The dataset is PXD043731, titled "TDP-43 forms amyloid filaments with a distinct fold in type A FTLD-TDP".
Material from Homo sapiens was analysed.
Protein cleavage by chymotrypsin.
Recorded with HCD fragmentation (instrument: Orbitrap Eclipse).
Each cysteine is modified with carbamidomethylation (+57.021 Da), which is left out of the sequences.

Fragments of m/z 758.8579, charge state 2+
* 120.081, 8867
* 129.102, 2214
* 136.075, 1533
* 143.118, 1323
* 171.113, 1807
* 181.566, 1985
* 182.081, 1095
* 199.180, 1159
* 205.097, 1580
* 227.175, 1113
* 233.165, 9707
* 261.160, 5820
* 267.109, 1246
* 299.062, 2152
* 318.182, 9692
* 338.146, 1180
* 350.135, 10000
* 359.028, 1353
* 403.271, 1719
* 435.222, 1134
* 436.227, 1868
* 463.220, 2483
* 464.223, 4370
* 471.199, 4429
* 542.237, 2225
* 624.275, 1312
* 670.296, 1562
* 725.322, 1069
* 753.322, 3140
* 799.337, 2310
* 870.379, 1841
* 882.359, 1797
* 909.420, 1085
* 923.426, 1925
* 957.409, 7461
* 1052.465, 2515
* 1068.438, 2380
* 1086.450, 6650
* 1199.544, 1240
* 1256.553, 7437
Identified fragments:
immonium F: 120.081
internal GL-CO: 143.118
internal GL: 171.113
y1: 205.097
a2: 233.165
b2: 261.160
internal HE: 267.109
b3: 318.182
internal AHE: 338.146
y3: 471.199
y4: 542.237
y5: 670.296
y6: 799.337
y7: 870.379
y8: 957.409
y9-H2O: 1068.438
y9: 1086.450
y10: 1199.544
y11: 1256.553
Rank 1: LFGLESAEQAHEW (prob. 99%)
Formula: C69H97N17O22 | Theoretical neutral mass: 1515.6994 Da | Precursor error: +1.2 ppm | Explained intensity: 63% | Backbone bonds with an ion: 10 of 12 | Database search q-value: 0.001 | Protein's organism: Homo sapiens | Stretches of unproven order: L1-F2, H11-E12